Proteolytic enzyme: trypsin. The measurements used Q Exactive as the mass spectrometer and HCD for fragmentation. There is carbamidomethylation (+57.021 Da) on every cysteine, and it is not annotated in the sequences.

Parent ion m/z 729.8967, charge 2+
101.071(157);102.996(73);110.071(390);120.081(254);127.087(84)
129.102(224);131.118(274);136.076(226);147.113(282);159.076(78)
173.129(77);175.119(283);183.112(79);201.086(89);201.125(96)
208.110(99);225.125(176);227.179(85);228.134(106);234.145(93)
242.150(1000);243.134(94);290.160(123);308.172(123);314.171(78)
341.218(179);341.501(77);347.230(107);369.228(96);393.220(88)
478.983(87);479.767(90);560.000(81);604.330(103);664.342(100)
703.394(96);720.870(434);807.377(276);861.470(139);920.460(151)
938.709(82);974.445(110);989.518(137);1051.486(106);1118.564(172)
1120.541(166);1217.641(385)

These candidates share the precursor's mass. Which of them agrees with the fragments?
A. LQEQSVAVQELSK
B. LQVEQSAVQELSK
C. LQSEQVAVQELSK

B. Totals of matched b and y ions: 7 for A, 11 for B and 7 for C.

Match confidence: 0.99
Fragment ions: 242.150 b2, 1217.641 y11, 147.113 y1, 129.102 y1-H2O, 341.218 b3, 225.125 b2-NH3, 1118.564 y10, 101.071 Q immonium, 861.470 y8, 989.518 y9, 347.230 y3, 604.330 y5, 664.342 y12-H2O²⁺, 703.394 y6, 234.145 y2